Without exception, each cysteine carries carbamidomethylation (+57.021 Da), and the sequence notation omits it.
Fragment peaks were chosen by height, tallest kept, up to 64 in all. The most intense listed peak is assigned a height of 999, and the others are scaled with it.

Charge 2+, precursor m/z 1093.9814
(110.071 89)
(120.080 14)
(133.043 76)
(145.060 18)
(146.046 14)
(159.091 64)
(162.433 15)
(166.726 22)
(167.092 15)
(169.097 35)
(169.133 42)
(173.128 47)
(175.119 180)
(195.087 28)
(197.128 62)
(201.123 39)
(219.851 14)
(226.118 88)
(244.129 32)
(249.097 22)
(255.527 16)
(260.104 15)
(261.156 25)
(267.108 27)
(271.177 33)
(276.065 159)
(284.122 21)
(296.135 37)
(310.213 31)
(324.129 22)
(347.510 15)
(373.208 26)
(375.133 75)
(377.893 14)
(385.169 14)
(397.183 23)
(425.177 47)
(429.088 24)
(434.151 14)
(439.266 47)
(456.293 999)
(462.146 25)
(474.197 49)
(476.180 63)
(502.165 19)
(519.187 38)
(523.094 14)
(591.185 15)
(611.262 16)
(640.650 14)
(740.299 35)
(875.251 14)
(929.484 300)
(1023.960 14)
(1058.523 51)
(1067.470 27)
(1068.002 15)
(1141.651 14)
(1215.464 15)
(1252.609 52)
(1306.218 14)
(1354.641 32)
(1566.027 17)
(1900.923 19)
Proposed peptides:
  [+43.0058]-TVCDWETGHEPFNDPALR [highly likely]
Modifications: carbamylation on the N-terminus; Calculated monoisotopic mass: 2185.9487 Da; Error: -0.2 ppm; Matched intensity: 77%; Bonds covered: 8 of 17; Protein: Cytoplasmic FMR1-interacting protein 1 (CYFIP1, Q7L576); Protein positions: 517-534; Species: Homo sapiens; Observed mass: 2185.948 Da; Order not fixed by the main ion series: C3-D4, W5-T7, G8-H9, P11-D14, P15-L17
Ion assignments: imm H 110.07, imm F 120.08, imm C(cam) 133.04, b1 145.06, imm W 159.09, internal-GH-CO 167.09, internal-PA 169.10, y1 175.12, internal-GH 195.09, b2-H2O 226.12, b2 244.13, internal-HE-H2O 249.10, internal-VC 260.10, internal-HE 267.11, y2-NH3 271.18, internal-CD 276.07, internal-DPA 284.12, internal-TGH 296.14, internal-GHE 324.13, internal-VCD 375.13, internal-ETGH 425.18, y4-NH3 439.27, y4 456.29, internal-CDW 462.15, internal-WETG 474.20, b4 519.19, internal-CDWE 591.19, y8 929.48, y9 1058.52, y11 1252.61

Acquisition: Biological source: Homo sapiens. Sample details: clinical group: histologically normal; time: adult; material: platelets; extract: basic reversed-phase peptide fractionation; method: basic reversed-phase fractionation, LTQ Orbitrap Velos; fraction: 18. The proteins were cleaved with trypsin. MS/MS fragmentation: HCD.